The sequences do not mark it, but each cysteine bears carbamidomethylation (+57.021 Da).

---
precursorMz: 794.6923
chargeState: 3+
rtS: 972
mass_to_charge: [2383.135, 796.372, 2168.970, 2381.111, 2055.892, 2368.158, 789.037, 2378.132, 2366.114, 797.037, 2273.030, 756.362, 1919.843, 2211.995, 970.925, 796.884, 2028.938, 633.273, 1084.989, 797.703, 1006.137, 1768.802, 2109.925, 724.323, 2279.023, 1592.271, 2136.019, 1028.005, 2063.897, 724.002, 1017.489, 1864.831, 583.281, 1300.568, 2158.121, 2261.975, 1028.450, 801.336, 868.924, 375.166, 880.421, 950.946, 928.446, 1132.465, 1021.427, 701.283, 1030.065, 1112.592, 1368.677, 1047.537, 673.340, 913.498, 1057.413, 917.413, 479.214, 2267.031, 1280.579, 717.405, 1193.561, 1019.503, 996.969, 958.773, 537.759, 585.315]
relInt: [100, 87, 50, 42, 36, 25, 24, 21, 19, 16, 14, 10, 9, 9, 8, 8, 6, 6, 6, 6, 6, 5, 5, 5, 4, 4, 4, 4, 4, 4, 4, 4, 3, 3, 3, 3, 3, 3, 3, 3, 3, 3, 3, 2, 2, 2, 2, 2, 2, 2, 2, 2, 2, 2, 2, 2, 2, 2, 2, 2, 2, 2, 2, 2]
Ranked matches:
#1 NVIDGDLCEQFNSM[Oxidation]EPNKQK (tentative)
Observed mass: 2381.055 Da
Fragment annotation:
* 537.76 = y9-NH3++
* 789.04 = precursor-NH3+++
* 970.93 = y16++
* 1028.45 = y17++
* 1084.99 = y18++
* 1768.80 = y14
* 2055.89 = y17
* 2168.97 = y18

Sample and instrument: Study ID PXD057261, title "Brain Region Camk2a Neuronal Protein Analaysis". In terms of species, the sample is from Mus musculus. Sample conditions: extract: BONCAT-labelled protein enrichment (DBCO beads). The peptides come from proteins digested with trypsin. Run on timsTOF Pro.